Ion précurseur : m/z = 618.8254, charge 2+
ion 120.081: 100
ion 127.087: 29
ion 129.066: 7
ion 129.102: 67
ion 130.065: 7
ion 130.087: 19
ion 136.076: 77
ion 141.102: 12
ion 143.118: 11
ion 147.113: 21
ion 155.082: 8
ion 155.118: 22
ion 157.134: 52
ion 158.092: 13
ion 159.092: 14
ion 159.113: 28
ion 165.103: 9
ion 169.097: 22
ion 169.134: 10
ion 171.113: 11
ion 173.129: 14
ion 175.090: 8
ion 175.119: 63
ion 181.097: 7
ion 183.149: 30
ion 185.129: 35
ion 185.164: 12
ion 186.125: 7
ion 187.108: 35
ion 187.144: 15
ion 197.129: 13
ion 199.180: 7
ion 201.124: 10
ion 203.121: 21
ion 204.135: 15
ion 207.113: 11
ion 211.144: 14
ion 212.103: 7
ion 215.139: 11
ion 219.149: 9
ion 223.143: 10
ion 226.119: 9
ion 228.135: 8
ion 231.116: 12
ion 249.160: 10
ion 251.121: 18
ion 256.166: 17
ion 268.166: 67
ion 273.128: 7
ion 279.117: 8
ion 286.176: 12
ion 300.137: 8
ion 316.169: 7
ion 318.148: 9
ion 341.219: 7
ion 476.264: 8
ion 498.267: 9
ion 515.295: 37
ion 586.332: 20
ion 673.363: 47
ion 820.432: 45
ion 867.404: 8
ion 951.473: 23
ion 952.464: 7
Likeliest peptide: VSVMFSAPTAAR 0.99
PTMs: none
Molecular formula: C54H89N15O16S
Precursor mass error: +2.4 ppm
Backbone bonds with an ion: 7 of 11
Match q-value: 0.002
Explained peaks: 175.119: y1, 515.295: y5, 586.332: y6, 673.363: y7, 820.432: y8, 951.473: y9, 187.108: b2, 286.176: b3, 158.092: y1-17, 498.267: y5-17, 169.097: b2-18, 268.166: b3-18, 159.113: a2, 203.121: internal VM-28, 231.116: internal VM, 251.121: internal MF-28, 279.117: internal MF, 300.137: internal SVM-18, 318.148: internal SVM, 120.081: imm F

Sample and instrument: Bead-beating in TEAB/NaDOC/B-PER, TCA precipitation, urea, DTT/IAA, trypsin digestion, HLB SPE; nanoLC C18 150-min gradient on Q Exactive Plus, DDA top10 HCD. The sample: organism: wastewater treatment plant microbial community; extract: total protein, tryptic peptides. The peptides come from proteins digested with trypsin. Instrument used: Q Exactive Plus. Fragmentation used: HCD.